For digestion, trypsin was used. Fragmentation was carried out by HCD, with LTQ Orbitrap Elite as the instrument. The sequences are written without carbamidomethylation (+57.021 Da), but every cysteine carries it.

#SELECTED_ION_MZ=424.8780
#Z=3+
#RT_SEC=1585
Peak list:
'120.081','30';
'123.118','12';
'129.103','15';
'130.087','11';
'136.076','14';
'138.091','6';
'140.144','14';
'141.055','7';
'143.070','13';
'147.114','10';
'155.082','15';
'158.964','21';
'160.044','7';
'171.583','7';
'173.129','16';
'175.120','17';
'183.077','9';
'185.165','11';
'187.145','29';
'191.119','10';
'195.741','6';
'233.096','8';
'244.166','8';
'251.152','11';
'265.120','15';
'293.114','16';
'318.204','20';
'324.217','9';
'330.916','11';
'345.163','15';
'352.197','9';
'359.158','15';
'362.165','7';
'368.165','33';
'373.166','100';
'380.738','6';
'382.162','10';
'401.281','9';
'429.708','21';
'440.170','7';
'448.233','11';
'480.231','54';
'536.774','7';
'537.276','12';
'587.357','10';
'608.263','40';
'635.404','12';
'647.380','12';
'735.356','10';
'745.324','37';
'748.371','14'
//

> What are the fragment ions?
m/z 175.120: y1
m/z 448.233: y3
m/z 608.263: y4
m/z 745.324: y5
m/z 373.166: y5^2
m/z 429.708: y6^2
m/z 480.231: y7^2
m/z 536.774: y8^2
m/z 183.077: b2-18
m/z 352.197: internal TLH

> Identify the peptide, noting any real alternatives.
1) EAITLHCLCR [confident]

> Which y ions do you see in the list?
y1, y3, y4, y5, y6, y7 and y8.

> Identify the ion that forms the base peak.
m/z 373.166, ion y5^2, the last 5 residues (HCLCR), charge 2+.

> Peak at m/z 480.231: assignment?
The peak at m/z 480.231 is the ion y7^2, which here means the last 7 residues (TLHCLCR), charge 2+.